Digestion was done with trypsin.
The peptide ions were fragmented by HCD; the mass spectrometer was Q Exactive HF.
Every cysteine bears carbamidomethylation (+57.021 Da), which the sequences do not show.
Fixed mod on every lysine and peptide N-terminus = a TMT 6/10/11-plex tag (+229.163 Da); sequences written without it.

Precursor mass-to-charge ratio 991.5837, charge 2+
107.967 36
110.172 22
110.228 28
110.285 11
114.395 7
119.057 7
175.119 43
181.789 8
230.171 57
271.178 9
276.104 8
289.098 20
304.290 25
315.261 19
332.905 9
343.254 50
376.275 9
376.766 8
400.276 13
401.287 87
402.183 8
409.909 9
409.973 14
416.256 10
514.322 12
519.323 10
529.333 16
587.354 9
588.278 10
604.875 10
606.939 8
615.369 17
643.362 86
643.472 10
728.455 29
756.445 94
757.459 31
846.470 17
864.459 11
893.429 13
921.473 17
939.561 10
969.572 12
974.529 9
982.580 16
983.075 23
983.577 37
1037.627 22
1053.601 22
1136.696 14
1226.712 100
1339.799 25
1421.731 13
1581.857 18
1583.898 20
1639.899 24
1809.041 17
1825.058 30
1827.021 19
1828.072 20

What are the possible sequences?
LGNELPLAVASTADLIR
Estimated confidence: 99%

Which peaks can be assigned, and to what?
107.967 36 ?
110.172 22 ?
110.228 28 ?
110.285 11 ?
114.395 7 ?
119.057 7 ?
175.119 43 y1
181.789 8 ?
230.171 57 whole tag
271.178 9 y2-NH3
276.104 8 ?
289.098 20 ?
304.290 25 ?
315.261 19 a1
332.905 9 ?
343.254 50 b1
376.275 9 ?
376.766 8 ?
400.276 13 b2
401.287 87 y3
402.183 8 ?
409.909 9 ?
409.973 14 ?
416.256 10 ?
514.322 12 b3
519.323 10 ?
529.333 16 ?
587.354 9 y5
588.278 10 ?
604.875 10 ?
606.939 8 ?
615.369 17 a4
643.362 86 b4
643.472 10 ?
728.455 29 a5
756.445 94 b5
757.459 31 ?
846.470 17 y8
864.459 11 ?
893.429 13 ?
921.473 17 ?
939.561 10 ?
969.572 12 ?
974.529 9 ?
982.580 16 precursor-H2O(2+)
983.075 23 precursor-NH3(2+)
983.577 37 precursor-NH3(2+)+i
1037.627 22 b8
1053.601 22 ?
1136.696 14 b9
1226.712 100 y12
1339.799 25 y13
1421.731 13 ?
1581.857 18 b14
1583.898 20 ?
1639.899 24 y16
1809.041 17 ?
1825.058 30 ?
1827.021 19 ?
1828.072 20 ?